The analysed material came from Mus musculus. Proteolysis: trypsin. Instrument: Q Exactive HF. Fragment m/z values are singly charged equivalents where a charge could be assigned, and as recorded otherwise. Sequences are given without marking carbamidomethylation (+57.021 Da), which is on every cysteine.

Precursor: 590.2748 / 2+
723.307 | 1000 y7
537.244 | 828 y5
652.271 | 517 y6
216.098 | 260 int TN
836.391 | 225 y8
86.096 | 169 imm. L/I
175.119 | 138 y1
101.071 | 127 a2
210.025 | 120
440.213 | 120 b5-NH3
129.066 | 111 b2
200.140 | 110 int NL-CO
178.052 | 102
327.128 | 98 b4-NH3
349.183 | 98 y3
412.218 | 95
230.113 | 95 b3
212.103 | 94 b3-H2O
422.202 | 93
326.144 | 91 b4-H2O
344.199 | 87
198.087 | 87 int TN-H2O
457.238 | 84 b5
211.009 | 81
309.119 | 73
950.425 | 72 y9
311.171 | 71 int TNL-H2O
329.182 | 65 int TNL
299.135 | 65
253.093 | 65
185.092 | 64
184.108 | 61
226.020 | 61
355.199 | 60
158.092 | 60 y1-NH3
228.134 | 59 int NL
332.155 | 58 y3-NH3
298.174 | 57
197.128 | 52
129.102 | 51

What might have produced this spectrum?
GATNLADGMSSR
Confidence: near certain, 99%
Runners-up: none close

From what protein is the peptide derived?
Immunoglobulin kappa chain variable 12-89 (Igkv12-89, A0A0G2JGW8), residues 67 to 78.

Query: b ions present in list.
b2, b3 and b5.